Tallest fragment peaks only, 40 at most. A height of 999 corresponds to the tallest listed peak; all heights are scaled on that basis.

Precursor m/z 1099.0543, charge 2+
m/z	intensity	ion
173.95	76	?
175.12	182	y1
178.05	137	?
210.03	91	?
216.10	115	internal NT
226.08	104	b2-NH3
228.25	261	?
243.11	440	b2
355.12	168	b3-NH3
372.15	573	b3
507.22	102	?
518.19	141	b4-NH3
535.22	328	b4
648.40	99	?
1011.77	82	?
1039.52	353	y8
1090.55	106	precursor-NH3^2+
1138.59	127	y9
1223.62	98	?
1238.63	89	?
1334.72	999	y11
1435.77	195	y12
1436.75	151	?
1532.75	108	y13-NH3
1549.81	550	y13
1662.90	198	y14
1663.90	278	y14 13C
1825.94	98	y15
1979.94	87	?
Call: NQEYINTPVVFEDVNFIR (confidence 0.99)
Elemental formula: C100H149N25O31 | Matched intensity: 80% | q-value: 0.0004 | Neutral mass: 2196.094 Da | Order taken from the database: N1-Q2, P8-V9, F11-I17

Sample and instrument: Species of origin: Temnothorax nylanderi. Proteolysis was carried out with trypsin. Measured on Q Exactive HF (HCD).